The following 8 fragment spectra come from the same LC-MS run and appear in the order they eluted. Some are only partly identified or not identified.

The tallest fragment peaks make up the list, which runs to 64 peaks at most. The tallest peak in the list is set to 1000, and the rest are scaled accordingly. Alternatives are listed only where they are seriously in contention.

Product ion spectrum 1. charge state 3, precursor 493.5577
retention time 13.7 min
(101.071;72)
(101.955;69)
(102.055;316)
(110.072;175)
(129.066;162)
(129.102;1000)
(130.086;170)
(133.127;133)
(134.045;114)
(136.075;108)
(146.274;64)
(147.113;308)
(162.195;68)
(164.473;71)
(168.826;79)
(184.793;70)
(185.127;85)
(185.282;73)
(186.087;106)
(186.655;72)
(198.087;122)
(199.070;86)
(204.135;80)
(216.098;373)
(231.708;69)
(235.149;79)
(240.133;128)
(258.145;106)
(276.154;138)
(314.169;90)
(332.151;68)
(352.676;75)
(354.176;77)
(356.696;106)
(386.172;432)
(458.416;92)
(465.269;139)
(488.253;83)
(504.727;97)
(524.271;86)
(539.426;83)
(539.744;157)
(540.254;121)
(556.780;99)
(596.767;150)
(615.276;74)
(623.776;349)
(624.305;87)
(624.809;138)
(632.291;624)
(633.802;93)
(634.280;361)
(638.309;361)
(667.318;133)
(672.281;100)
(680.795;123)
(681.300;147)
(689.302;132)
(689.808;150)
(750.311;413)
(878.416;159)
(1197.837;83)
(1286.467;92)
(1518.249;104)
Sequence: TNANAEKTDEEEK
Chance of being right: 0.99
Modifications: none | Chemical formula: C58H95N17O28 | Measured neutral mass: 1477.651 Da
Ion assignments: 147.113 (y1) | 276.154 (y2) | 750.311 (y6) | 878.416 (y7) | 539.744 (y9 2+) | 596.767 (y10 2+) | 632.291 (y11 2+) | 689.302 (y12 2+) | 216.098 (b2) | 129.102 (y1-H2O) | 130.086 (y1-NH3) | 258.145 (y2-H2O) | 623.776 (y11-NH3 2+) | 680.795 (y12-NH3 2+) | 198.087 (b2-H2O) | 199.070 (b2-NH3) | 102.055 (E immonium) | 681.300 (y12-NH3 2+ 13C) | 689.808 (y12 2+ 13C)

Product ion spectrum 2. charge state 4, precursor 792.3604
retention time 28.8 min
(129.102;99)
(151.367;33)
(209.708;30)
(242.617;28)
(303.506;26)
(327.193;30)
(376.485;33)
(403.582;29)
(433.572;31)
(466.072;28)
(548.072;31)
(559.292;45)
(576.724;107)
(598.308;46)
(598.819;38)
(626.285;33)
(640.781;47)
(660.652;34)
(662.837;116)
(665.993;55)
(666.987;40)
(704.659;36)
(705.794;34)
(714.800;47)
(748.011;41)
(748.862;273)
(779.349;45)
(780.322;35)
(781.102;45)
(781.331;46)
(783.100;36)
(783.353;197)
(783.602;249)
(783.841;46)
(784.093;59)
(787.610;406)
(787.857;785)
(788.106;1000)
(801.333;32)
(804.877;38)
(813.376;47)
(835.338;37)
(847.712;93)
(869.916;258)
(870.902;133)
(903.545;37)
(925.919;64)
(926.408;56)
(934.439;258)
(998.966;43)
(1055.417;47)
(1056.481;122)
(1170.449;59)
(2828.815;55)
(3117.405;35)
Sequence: QPREDGNEEDKENQGDETQGQQPPQRR picked at isotope +1
Chance of being right: 0.90
Modifications: none | Chemical formula: C124H197N45O53 | Measured neutral mass: 3165.412 Da (M+1 peak)
Ion assignments: 327.193 (y5 2+) | 598.308 (y10 2+) | 662.837 (y11 2+) | 748.862 (y13 2+) | 869.916 (y15 2+) | 934.439 (y16 2+) | 665.993 (y17 3+) | 626.285 (b5) | 926.408 (b8) | 1170.449 (b10) | 925.919 (y16-NH3 2+) | 779.349 (b7-H2O) | 780.322 (b7-NH3) | 576.724 (b10-H2O 2+) | 640.781 (b11-H2O 2+) | 705.794 (b12-NH3 2+) | 787.610 (precursor-H2O 4+) | 787.857 (precursor-NH3 4+) | 781.331 (b7-NH3 13C) | 788.106 (precursor-NH3 4+ 13C)

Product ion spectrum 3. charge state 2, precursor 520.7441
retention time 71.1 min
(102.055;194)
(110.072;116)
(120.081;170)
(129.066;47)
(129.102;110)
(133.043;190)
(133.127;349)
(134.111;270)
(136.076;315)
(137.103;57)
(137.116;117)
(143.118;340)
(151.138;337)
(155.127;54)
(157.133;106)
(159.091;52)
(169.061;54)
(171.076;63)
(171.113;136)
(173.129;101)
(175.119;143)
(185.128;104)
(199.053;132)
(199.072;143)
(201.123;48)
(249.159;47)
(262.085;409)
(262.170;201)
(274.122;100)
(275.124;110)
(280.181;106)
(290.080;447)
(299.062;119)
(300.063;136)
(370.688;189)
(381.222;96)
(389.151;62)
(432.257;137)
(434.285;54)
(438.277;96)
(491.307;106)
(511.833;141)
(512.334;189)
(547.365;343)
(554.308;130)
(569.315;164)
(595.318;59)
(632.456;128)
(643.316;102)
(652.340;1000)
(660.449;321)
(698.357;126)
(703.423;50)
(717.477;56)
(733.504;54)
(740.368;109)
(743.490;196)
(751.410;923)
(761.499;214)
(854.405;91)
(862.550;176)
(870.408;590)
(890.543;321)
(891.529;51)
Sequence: C[+57.0215]EVGYTGVR
Chance of being right: 0.99
Modifications: carbamidomethylation on C1 | Chemical formula: C43H69N13O15S | Measured neutral mass: 1039.474 Da
Ion assignments: 175.119 (y1) | 432.257 (y4) | 595.318 (y5) | 652.340 (y6) | 751.410 (y7) | 290.080 (b2) | 389.151 (b3) | 133.043 (a1) | 262.085 (a2) | 102.055 (E immonium) | 136.076 (Y immonium)

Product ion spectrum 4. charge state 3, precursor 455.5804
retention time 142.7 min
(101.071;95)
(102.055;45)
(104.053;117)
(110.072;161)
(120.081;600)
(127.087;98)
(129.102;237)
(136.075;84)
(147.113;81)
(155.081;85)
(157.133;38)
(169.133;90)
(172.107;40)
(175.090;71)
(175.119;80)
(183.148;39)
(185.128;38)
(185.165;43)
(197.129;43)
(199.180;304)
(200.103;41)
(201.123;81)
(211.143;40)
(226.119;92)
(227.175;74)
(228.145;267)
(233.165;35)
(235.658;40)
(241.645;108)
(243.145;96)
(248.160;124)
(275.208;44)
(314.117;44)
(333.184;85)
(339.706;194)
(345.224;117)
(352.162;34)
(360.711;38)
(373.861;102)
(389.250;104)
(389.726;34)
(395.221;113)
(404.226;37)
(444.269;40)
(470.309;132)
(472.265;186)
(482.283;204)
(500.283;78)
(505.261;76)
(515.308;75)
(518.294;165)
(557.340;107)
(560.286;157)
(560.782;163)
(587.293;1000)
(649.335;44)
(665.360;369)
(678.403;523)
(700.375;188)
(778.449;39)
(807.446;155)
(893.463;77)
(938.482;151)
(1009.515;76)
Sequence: LLQ[+0.9840]AMEPVHVAR
Chance of being right: 0.75
Competing matches: LLQAMEPVHVAR picked at isotope +1, probability 0.10
Either deamidation, or the instrument picked a heavier isotope.
Measured neutral mass: 1363.719 Da
Ion assignments (best match): 175.119 (y1) | 345.224 (y3) | 482.283 (y4) | 241.645 (y4 2+) | 678.403 (y6) | 339.706 (y6 2+) | 807.446 (y7) | 404.226 (y7 2+) | 938.482 (y8) | 1009.515 (y9) | 505.261 (y9 2+) | 227.175 (b2) | 395.221 (y7-H2O 2+) | 560.782 (y10-H2O 2+) | 199.180 (a2) | 169.133 (internal PV-CO) | 197.129 (internal PV) | 102.055 (E immonium) | 104.053 (M immonium) | 110.072 (H immonium)
Probable second peptide in the scan: RAPFDLFENKK (3+), giving 147.113 (y1) | 228.145 (b2) | 275.208 (y2) | 389.250 (y3) | 472.265 (b4) | 518.294 (y4) | 587.293 (b5) | 665.360 (y5) | 700.375 (b6) | 778.449 (y6)

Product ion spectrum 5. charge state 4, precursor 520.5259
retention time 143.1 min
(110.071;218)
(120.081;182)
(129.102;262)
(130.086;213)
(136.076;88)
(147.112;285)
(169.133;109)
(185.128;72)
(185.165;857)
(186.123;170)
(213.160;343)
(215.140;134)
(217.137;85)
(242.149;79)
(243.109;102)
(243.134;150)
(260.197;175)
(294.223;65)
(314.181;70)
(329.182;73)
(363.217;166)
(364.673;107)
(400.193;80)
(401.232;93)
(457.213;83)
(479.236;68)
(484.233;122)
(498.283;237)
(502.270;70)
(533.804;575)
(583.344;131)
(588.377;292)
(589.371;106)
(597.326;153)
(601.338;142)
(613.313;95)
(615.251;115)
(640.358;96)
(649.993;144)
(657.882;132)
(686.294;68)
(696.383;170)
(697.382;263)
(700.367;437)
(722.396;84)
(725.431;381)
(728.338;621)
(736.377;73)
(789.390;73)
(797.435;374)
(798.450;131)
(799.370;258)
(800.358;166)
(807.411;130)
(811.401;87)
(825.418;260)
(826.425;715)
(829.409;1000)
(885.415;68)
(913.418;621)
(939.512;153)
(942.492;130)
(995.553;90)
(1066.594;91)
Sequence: IMRPDDANVAGNVHGGTILK picked at isotope +1
Chance of being right: 0.90
Modifications: none | Chemical formula: C88H148N28O28S | Measured neutral mass: 2078.074 Da (M+1 peak)
Ion assignments: 147.112 (y1) | 260.197 (y2) | 588.377 (y6) | 725.431 (y7) | 363.217 (y7 2+) | 995.553 (y10) | 1066.594 (y11) | 533.804 (y11 2+) | 583.344 (y12 2+) | 640.358 (y13 2+) | 401.232 (b3) | 498.283 (b4) | 613.313 (b5) | 728.338 (b6) | 364.673 (b6 2+) | 799.370 (b7) | 400.193 (b7 2+) | 913.418 (b8) | 457.213 (b8 2+) | 129.102 (y1-H2O) | 130.086 (y1-NH3) | 217.137 (a2) | 243.109 (internal AGN) | 329.182 (internal GGTI) | 110.071 (H immonium)

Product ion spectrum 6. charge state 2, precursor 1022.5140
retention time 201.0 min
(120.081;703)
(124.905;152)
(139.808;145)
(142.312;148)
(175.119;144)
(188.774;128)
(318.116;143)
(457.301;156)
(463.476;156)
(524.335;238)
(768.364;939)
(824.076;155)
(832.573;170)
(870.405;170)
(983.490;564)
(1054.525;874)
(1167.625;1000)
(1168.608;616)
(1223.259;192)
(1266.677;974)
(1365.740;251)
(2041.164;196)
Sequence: FQGEDTVVIASKPYAFDR picked at isotope +1
Chance of being right: 0.90
Modifications: none | Chemical formula: C93H139N23O29 | Measured neutral mass: 2043.013 Da (M+1 peak)
Ion assignments: 175.119 (y1) | 768.364 (y6) | 983.490 (y8) | 1054.525 (y9) | 1266.677 (y11) | 1365.740 (y12) | 120.081 (F immonium)

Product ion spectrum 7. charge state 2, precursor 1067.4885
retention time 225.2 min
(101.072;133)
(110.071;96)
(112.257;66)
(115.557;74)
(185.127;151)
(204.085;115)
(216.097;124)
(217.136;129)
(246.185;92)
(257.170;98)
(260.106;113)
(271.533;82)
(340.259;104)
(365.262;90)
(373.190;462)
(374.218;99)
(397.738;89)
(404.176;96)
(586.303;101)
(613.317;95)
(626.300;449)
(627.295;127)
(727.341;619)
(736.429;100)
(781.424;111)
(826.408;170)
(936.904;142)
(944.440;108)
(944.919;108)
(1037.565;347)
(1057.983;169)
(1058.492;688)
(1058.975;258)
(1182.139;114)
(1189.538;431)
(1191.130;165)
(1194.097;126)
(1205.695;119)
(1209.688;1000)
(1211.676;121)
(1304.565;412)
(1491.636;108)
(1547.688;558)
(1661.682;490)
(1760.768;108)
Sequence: IMQVNGWDMTMVTHDQAR picked at isotope +1
Chance of being right: 0.90
Modifications: none | Chemical formula: C89H141N27O28S3 | Measured neutral mass: 2132.962 Da (M+1 peak)
Ion assignments: 374.218 (y3) | 626.300 (y5) | 727.341 (y6) | 826.408 (y7) | 1058.492 (y9) | 1189.538 (y10) | 1304.565 (y11) | 1547.688 (y13) | 1661.682 (y14) | 1760.768 (y15) | 944.919 (y16 2+) | 373.190 (b3) | 586.303 (b5) | 944.440 (b8) | 217.136 (a2) | 1057.983 (precursor-H2O 2+) | 260.106 (internal MQ) | 101.072 (Q immonium) | 110.071 (H immonium)

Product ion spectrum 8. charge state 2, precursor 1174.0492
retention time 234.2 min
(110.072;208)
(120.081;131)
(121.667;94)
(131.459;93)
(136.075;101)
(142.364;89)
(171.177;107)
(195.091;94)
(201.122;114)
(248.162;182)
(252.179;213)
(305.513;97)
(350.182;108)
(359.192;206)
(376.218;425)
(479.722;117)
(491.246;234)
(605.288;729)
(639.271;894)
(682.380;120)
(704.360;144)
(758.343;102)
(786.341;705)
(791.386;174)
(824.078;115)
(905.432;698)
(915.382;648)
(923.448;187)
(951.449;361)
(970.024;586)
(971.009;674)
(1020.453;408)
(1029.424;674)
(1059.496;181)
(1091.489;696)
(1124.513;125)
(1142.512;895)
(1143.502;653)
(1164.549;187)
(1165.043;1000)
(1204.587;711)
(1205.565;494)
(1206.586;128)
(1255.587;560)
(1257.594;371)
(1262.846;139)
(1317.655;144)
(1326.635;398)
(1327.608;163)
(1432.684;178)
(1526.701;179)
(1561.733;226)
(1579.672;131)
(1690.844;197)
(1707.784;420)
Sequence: DLTDGHFENILADNSVNDQTK picked at isotope +1
Chance of being right: 0.90
Modifications: none | Chemical formula: C98H152N28O39 | Measured neutral mass: 2346.084 Da (M+1 peak)
Ion assignments: 248.162 (y2) | 376.218 (y3) | 491.246 (y4) | 605.288 (y5) | 704.360 (y6) | 791.386 (y7) | 905.432 (y8) | 1020.453 (y9) | 1091.489 (y10) | 1204.587 (y11) | 1317.655 (y12) | 951.449 (y17 2+) | 1059.496 (y19 2+) | 639.271 (b6) | 786.341 (b7) | 915.382 (b8) | 1029.424 (b9) | 1142.512 (b10) | 1255.587 (b11) | 1326.635 (b12) | 359.192 (y3-NH3) | 1124.513 (b10-H2O) | 201.122 (a2) | 758.343 (a7) | 1164.549 (precursor-H2O 2+) | 1165.043 (precursor-NH3 2+) | 110.072 (H immonium) | 120.081 (F immonium)

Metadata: Sampled organism(s): Homo sapiens. The sample: strain: HCT116; material: cells; medium: SILAC RPMI 1640 with dialysed fetal bovine serum; method: triple SILAC, Q Exactive DDA Top12 proteome. Digestion of the proteins employed trypsin. Precursors were fragmented using HCD.